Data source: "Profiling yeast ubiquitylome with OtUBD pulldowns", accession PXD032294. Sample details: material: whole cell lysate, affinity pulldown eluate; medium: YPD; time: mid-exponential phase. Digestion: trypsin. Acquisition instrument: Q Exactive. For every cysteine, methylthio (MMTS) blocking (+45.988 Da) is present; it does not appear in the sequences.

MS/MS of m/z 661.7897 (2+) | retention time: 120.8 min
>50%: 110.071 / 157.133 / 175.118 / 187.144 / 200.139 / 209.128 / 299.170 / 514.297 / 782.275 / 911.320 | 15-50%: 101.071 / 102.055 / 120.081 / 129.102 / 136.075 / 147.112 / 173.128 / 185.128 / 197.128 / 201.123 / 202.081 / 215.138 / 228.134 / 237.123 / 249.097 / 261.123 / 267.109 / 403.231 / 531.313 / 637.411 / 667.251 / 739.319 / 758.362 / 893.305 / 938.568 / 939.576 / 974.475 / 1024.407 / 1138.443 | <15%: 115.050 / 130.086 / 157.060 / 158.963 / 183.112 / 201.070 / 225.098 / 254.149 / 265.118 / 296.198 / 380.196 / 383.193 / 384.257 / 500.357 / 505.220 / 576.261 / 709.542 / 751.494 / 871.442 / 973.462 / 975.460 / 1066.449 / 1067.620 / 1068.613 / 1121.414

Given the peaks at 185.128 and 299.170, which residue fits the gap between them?
They sit 114.042 apart, and that matches asparagine (N) (residue mass 114.043).

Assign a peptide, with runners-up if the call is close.
ALNIEDCDLDR, probability 99%

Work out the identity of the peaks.
102.055 = Imm-E, 157.133 = a2, 175.118 = y1, 185.128 = b2, 299.170 = b3, 403.231 = y3, 667.251 = y5, 782.275 = y6, 893.305 = y7-H2O, 911.320 = y7, 1024.407 = y8, 1121.414 = y9-NH3, 1138.443 = y9

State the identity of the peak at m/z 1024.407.
The ion at m/z 1024.407 is y8, corresponding to the last 8 residues (IEDCDLDR), charge 1+.

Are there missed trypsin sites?
The peptide contains none.

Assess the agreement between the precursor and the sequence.
theoretical_mz=661.7894; error=+0.5 ppm.